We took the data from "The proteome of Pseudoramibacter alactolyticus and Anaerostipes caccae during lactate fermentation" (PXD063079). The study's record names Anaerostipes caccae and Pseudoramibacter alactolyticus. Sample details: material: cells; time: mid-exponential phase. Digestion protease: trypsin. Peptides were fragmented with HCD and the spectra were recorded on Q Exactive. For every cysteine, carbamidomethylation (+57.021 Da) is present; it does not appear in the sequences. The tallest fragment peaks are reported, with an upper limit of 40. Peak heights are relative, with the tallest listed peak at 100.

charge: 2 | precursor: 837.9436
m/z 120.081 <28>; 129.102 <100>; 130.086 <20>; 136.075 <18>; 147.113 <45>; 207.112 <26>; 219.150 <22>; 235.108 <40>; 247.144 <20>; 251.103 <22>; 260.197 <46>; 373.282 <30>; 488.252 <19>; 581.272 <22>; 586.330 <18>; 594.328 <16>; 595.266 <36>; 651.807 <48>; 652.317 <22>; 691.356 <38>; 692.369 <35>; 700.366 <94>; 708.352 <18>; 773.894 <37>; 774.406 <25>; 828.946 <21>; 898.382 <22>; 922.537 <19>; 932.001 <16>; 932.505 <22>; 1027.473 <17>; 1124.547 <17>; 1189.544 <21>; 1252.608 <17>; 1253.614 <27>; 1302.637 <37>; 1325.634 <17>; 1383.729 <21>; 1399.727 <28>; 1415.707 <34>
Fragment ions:
147.113,y1 +K
260.197,y2 +L
373.282,y3 +L
594.328,y10^2
1399.727,y12 +PD
700.366,y12^2
773.894,y13^2 +F
488.252,b4
1189.544,b10
595.266,b10^2
1302.637,b11 +L
651.807,b11^2
1415.707,b12 +L
708.352,b12^2
129.102,y1-H2O
130.086,y1-NH3
691.356,y12-H2O^2
828.946,precursor-H2O^2
207.112,internal AY-CO
235.108,internal AY
120.081,imm F
136.075,imm Y
Leading candidate: KFPDH(+15.99)QADAYLLLK
Confidence: 35%
Other candidates: nothing close
Precursor neutral mass: 1673.873 Da